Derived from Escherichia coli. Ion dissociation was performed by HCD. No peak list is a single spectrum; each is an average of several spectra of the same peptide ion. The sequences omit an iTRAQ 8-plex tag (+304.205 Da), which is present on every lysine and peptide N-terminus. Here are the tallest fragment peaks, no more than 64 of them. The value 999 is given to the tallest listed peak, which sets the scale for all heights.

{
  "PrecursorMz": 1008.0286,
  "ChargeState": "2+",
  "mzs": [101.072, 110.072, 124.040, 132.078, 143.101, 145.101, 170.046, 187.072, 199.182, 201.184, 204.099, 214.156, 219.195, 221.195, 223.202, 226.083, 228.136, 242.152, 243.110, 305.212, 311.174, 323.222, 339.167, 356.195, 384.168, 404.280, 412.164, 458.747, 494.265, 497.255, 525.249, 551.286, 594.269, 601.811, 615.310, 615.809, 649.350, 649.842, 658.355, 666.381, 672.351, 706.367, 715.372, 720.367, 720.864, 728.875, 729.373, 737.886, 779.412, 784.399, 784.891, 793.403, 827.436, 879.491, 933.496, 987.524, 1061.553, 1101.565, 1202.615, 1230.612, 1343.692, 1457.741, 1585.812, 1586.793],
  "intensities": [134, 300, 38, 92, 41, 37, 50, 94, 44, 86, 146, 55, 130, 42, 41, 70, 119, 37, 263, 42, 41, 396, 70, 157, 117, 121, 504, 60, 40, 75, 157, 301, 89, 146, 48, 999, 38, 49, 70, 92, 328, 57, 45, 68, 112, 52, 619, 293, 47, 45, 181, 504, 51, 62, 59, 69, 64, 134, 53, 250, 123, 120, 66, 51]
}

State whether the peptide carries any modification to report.
Affirmative: cyclisation to pyroglutamate on Q1.

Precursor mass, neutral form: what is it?
2014.043 Da, found by subtracting 1.00728 from the m/z and multiplying the difference by 2.

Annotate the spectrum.
204.099 y2; 987.524 b6; 1101.565 b7; 551.286 b7(2+); 1230.612 b8; 615.809 b8(2+); 1343.692 b9; 1457.741 b10; 729.373 b10(2+); 1585.812 b11; 793.403 b11(2+); 187.072 y2-NH3; 720.367 b10-H2O(2+); 720.864 b10-NH3(2+); 784.399 b11-H2O(2+); 784.891 b11-NH3(2+); 1202.615 a8; 214.156 int QI-CO; 228.136 int IN; 242.152 int QI; 243.110 int NQ; 356.195 int INQ; 101.072 imm Q; 110.072 imm H; 305.212 whole tag; 1586.793 b11+i

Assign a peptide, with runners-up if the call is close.
Q[Gln->pyro-Glu]YHLSANEINQIINA [very strong, 99%]